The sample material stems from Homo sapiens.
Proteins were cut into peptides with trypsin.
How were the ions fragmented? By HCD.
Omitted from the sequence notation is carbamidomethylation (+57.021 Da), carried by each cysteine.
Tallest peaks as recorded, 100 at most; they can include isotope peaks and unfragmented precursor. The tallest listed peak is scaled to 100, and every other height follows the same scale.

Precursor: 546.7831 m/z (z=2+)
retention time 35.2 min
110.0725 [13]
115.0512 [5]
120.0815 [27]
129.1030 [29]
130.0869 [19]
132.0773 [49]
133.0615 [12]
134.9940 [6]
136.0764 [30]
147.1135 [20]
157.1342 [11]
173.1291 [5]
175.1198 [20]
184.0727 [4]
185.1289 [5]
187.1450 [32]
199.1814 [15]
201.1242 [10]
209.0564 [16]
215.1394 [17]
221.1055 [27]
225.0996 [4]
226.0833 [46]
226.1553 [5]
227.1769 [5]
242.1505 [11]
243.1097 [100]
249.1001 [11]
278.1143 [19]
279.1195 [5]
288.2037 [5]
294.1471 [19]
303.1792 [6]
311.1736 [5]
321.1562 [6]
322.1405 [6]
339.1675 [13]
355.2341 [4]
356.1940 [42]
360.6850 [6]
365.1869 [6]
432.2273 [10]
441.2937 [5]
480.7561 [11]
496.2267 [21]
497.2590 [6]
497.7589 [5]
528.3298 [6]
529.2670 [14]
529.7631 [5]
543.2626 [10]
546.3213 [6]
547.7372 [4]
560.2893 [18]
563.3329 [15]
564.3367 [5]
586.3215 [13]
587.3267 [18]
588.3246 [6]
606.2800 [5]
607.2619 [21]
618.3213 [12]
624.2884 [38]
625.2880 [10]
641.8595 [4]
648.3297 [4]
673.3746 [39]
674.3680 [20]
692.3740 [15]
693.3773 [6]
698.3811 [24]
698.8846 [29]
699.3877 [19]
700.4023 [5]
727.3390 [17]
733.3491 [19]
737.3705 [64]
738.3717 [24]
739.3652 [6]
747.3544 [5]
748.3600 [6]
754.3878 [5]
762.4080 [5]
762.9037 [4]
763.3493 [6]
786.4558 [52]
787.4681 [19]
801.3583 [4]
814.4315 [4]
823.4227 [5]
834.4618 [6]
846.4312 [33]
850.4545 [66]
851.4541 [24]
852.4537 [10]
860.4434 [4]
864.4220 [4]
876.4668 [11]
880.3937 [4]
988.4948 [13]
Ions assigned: 243.1097 (b(2)), 850.4545 (y(7)), 737.3705 (y(6)), 786.4558 (y(7)-CH4SO), 226.0833 (b(2)-NH3), 356.1940 (b(3)), 673.3746 (y(6)-CH4SO), 624.2884 (y(5)), 129.1030 (y(1)-H2O), 851.4541 (y(7) M+1), 738.3717 (y(6) M+1), 496.2267 (y(4)), 607.2619 (y(5)-NH3), 147.1135 (y(1)), 130.0869 (y(1)-NH3), 294.1471 (y(2)), 560.2893 (y(5)-CH4SO), 339.1675 (b(3)-NH3), 625.2880 (y(5) M+1), 852.4537 (y(7) M+2), 432.2273 (y(4)-CH4SO), 365.1869 (y(3)), 355.2341 (internal QLI), 225.0996 (b(2)-H2O)
Peptide candidates:
* NQLIQMAM[+15.9949]K [strong, 95%]
Bonds covered: 7 of 8; Measured neutral mass: 1091.552 Da; Order not fixed by the main ion series: N1-Q2